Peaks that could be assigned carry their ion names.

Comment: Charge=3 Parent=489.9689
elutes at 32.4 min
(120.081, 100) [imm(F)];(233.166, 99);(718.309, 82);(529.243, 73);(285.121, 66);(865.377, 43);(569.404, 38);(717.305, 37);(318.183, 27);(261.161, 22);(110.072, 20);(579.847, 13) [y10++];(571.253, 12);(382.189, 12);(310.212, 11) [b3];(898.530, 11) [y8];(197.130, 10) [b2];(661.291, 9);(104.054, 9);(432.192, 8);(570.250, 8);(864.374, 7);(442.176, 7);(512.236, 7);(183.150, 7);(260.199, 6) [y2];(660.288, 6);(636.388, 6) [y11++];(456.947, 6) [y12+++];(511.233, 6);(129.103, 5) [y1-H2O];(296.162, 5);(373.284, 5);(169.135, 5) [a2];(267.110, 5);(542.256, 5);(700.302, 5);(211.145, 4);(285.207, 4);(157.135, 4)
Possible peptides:
1. VPLFIGWARPALK [high]
PTMs: none | Theoretical neutral mass: 1466.8762 Da | Error: +5.9 ppm | Matched intensity: 21% | Bond coverage: 5 of 12 | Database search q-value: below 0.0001 | Source protein: Dipicolinic acid synthetase, A subunit (DEACI_0973, A0A8S0WQB5)
Likely interfering peptide: LFGMPFHE, charge 2, m/z 489.23; its peaks: b2 261.16, y2 285.12, b3 318.18, y3 432.19, y4 529.24, y5 660.29, y6 717.31, y7 864.37

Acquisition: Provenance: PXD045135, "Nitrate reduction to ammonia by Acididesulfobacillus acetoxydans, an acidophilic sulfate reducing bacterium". Material from Acididesulfobacillus acetoxydans was analysed. Sample details: strain: DSM 29876; material: cells; medium: anoxic basal medium with glycerol and yeast extract; time: mid-exponential phase; treatment: sulfate as electron acceptor (20 mM sulfate). Cleaved with trypsin. Instrument: Orbitrap Exploris 480 (fragmentation by HCD).